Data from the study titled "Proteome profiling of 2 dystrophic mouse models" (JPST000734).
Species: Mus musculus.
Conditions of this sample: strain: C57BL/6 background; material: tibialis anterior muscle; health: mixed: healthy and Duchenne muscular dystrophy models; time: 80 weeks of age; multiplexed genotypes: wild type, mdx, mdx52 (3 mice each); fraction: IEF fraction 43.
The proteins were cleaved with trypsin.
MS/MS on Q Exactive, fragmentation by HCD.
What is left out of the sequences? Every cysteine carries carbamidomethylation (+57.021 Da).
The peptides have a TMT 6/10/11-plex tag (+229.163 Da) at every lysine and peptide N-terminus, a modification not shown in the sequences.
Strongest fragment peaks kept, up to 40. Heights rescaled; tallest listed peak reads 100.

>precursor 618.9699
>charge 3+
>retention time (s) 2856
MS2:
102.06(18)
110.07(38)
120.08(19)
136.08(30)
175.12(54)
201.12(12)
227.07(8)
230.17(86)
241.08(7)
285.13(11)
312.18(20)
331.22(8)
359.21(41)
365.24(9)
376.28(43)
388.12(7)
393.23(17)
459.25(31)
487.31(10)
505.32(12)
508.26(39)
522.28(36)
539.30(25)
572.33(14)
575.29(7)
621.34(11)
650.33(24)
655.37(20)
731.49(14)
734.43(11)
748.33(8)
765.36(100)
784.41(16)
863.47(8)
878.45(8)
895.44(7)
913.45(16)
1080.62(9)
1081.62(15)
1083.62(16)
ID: EYQDIEEM[Oxidation]IFHR [confident]
PTMs: oxidation on M8
Molecular formula: C79[13C]4H124N19[15N]O26S
Theoretical neutral mass: 1853.8821 Da
Error: +3.1 ppm
Explained intensity: 67%
Bonds covered: 9 of 11
Source protein: Amine oxidase [copper-containing] 3 (Aoc3, O70423)
Location: 175-186
Organism: Mus musculus
Precursor neutral mass: 1853.888 Da
Residues whose order the peaks leave open: E6-M8
Peaks accounted for: immonium E (102.06); immonium H (110.07); immonium F (120.08); immonium Y (136.08); y1 (175.12); cleaved tag (230.17); internal-FH (285.13); y2 (312.18); a1 (331.22); b1 (359.21); y3 (459.25); b2 (522.28); y4 (572.33); b3 (650.33); y5-CH4SO (655.37); b4-NH3 (748.33); b4 (765.36); y6-CH4SO (784.41); b5 (878.45); y7-CH4SO (913.45)